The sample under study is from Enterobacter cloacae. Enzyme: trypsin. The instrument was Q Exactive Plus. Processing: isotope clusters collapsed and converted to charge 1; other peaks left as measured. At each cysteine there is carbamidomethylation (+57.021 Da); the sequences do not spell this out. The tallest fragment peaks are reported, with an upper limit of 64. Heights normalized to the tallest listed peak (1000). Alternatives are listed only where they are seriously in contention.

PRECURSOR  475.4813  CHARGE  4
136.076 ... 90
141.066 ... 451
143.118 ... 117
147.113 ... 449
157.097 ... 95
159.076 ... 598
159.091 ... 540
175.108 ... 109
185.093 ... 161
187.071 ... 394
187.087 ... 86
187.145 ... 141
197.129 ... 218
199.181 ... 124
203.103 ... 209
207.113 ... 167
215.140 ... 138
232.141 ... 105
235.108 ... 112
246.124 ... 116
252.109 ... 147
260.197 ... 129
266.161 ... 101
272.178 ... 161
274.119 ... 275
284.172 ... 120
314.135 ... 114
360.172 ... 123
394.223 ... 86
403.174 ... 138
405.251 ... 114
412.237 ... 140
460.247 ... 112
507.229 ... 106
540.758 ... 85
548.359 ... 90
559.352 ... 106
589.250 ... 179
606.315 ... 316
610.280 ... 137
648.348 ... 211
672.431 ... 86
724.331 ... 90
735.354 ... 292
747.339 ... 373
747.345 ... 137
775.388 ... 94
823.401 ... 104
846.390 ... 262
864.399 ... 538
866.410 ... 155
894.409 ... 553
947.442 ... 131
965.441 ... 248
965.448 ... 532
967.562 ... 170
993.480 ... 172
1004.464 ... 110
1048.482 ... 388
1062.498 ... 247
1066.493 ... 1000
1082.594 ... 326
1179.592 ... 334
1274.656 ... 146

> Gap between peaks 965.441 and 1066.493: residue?
The gap amounts to 101.052; the matching residue is threonine (T) at residue mass 101.048.

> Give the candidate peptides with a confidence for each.
- GEFSWLLTTEEGHQHK	99%

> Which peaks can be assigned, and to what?
1066.49 = y9, 159.08 = a2, 159.09 = immonium W, 864.40 = y7, 147.11 = y1, 187.07 = b2, 1048.48 = y9-18, 606.32 = y5, 735.35 = y6, 274.12 = int(SW), 846.39 = y7-18, 965.44 = y8, 197.13 = int(LT-18), 203.10 = int(TT), 207.11 = int(FS-28), 185.09 = int(TT-18), 1274.66 = y11-18, 187.15 = int(LT-28), 215.14 = int(LT), 947.44 = y8-18, 284.17 = y2, 246.12 = int(SW-28), 235.11 = int(FS), 175.11 = int(TT-28), 266.16 = y2-18, 394.22 = y3-18

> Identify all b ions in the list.
b2.

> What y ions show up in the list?
y1, y2, y5, y6, y7, y8 and y9.